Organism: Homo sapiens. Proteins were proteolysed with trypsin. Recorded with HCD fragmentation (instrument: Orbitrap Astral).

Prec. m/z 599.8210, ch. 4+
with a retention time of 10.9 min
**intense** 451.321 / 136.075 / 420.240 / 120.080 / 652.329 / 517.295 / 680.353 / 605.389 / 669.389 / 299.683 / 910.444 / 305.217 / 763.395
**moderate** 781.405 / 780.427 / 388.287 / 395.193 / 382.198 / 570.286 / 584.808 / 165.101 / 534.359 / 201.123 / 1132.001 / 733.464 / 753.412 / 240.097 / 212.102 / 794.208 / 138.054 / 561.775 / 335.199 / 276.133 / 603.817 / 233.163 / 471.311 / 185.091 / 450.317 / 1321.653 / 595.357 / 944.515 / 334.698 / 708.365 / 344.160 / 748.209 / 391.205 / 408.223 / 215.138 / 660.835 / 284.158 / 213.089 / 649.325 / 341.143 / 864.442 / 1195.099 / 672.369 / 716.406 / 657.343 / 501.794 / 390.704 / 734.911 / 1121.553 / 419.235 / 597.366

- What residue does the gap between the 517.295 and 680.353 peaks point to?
  They sit 163.058 apart, and that matches tyrosine (Y) (residue mass 163.063).

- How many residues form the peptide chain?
  15 amino acid residues.

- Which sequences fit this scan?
  * [+304.2071]-DPYTEQTISLFQAM[+15.9949]K[+304.2071] | 99%

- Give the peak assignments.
  y1 +K[+304.2071] at 451.321, y2^2 +M[+15.9949] at 299.683, y3 +A at 669.389, y3^2 at 335.199, y5 +FQ at 944.515, b1 +[+304.2071]-D at 420.240, b2 +P at 517.295, b3 +Y at 680.353, b4 +T at 781.405, b5 +E at 910.444, y3-CH4SO at 605.389, y4-NH3 at 780.427, y10-H2O^2 at 734.911, b4-H2O at 763.395, b9-H2O at 1321.653, a4 at 753.412, IS internal at 201.123, TI internal at 215.138, FQ internal at 276.133, F immonium at 120.080, Y immonium at 136.075

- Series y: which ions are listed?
  y1, y2, y3 and y5.